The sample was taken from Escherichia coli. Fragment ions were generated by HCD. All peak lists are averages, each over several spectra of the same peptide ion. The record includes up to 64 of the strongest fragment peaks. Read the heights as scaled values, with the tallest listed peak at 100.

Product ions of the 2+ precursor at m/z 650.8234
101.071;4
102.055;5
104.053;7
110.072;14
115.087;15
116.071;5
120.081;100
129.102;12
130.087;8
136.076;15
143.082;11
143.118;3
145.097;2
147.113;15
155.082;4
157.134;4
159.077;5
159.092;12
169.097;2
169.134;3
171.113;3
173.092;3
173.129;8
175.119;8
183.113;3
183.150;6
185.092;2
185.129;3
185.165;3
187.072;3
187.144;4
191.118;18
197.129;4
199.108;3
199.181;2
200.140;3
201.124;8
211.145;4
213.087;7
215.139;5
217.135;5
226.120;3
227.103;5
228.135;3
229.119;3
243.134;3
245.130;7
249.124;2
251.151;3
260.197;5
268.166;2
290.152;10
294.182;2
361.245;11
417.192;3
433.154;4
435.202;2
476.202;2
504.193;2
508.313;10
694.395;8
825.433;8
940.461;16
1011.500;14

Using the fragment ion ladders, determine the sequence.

The 2+ precursor ion, m/z 650.8234, has neutral mass 1299.632 Da.

y series from the C-terminal end, starting value H2O + H+ (19.018):
y1 147.113: +128.095 = K
y2 260.197: +113.084 = L/I
y3 361.245: +101.048 = T
y4 508.313: +147.068 = F
y5 694.395: +186.082 = W
y6 825.433: +131.038 = M
y7 940.461: +115.028 = D
y8 1011.500: +71.039 = A
Beyond the last y ion, up to the whole peptide (MH+): 289.14 = residues left unassigned

b series, N-terminal residue first, counted from a proton (1.007):
b2 143.082: +142.075 = possibly A + A
b3 290.152: +147.070 = F

Reading, N- to C-terminus: [142.075]FADMWFTLK (unresolved stretches are given as masses). Leu and Ile weigh the same, so both are written L.

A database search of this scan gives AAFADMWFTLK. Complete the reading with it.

AA weighs 142.074, for the gap of 142.075.
Peptide mass: 1299.632 Da (calculated).

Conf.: near certain, 99%
Peak identities: 104.053 (imm M), 115.087 (a2), 120.081 (imm F), 129.102 (y1-H2O), 130.087 (y1-NH3), 143.082 (b2), 147.113 (y1), 159.077 (internal-AD-CO), 159.092 (imm W), 187.072 (internal-AD), 187.144 (internal-TL-CO), 197.129 (internal-TL-H2O), 215.139 (internal-TL), 249.124 (internal-FT), 260.197 (y2), 290.152 (b3), 361.245 (y3), 417.192 (internal-WFT-H2O), 433.154 (internal-DMW), 435.202 (internal-WFT), 504.193 (internal-ADMW), 508.313 (y4), 694.395 (y5), 825.433 (y6), 940.461 (y7), 1011.500 (y8)